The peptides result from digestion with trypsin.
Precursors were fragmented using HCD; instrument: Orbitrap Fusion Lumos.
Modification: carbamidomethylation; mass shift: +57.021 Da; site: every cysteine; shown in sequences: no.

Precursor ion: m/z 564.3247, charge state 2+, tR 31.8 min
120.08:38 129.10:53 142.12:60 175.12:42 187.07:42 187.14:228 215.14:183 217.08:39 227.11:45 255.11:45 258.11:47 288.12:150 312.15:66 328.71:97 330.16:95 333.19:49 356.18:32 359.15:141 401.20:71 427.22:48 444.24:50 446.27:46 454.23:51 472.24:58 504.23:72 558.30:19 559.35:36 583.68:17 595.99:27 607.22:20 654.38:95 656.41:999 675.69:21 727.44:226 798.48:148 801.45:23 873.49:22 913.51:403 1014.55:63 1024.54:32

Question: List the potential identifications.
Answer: LTDAAPLIASR [0.99]

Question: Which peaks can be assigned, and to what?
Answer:
- y1, 175.12
- internal DA, 187.07
- a2, 187.14
- b2, 215.14
- internal TD, 217.08
- internal DAA, 258.11
- internal TDA, 288.12
- b3-H2O, 312.15
- y6^2, 328.71
- b3, 330.16
- y3, 333.19
- internal TDAA, 359.15
- b4, 401.20
- a5, 444.24
- y4, 446.27
- b5-H2O, 454.23
- b5, 472.24
- y5, 559.35
- y6, 656.41
- y7, 727.44
- y8, 798.48
- y9, 913.51
- y10, 1014.55

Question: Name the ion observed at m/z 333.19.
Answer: The ion at m/z 333.19 is y3, corresponding to the last 3 residues (ASR), charge 1+.

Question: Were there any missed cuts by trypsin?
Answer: No missed cleavages.

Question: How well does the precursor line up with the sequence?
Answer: From the calculated m/z, 564.3246, an error of +0.2 ppm follows.